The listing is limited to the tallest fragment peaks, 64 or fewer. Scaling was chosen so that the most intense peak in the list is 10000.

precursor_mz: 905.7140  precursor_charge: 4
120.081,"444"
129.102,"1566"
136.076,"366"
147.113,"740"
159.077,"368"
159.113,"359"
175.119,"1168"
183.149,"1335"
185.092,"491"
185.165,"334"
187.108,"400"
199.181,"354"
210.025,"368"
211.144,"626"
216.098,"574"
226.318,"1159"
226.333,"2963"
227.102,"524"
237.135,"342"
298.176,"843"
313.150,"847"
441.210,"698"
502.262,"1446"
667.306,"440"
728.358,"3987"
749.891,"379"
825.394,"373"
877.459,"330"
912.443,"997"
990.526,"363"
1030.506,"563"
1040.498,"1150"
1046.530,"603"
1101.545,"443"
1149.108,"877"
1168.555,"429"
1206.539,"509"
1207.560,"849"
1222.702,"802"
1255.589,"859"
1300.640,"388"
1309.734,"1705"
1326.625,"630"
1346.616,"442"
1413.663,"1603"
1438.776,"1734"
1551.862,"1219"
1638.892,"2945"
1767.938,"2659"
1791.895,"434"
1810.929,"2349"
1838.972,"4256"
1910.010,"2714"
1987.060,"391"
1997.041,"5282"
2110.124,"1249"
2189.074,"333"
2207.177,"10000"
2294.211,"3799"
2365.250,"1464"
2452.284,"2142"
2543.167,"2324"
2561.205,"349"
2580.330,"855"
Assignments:
y22 2207.177
y20 1997.041
y18 1838.972
b7 728.358
y23 2294.211
y16 1638.892
y19 1910.010
y17 1767.938
y25 2452.284
y14 1438.776
y13 1309.734
b14 1413.663
y24 2365.250
b5 502.262
int. PL-CO 183.149
y21 2110.124
y15 1551.862
y1 175.119
b10 1040.498
b9 912.443
b12 1255.589
y26 2580.330
int. PSQ 313.150
int. SPL 298.176
y12 1222.702
int. PSQQ 441.210
b13 1326.625
int. PL 211.144
int. SQ 216.098
int. PE 227.102
int. PS 185.092
int. PEPSQQ 667.306
b11 1168.555
int. SA 159.077
Putative peptide: KANSTPEPSQQSASPLSAAESLESPGSNRPVVAGLR (99%)
Monoisotopic mass: 3618.8238 Da
Explained intensity: 74%
Cleavages seen: 19 of 35
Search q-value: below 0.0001

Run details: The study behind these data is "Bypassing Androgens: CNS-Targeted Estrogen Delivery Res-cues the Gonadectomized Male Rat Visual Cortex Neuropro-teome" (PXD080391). Species: Rattus norvegicus. Conditions of this sample: strain: Brown Norway; material: visual cortex; treatment: orchiectomy. The enzyme used for digestion was trypsin. Data were collected on Orbitrap Exploris 480.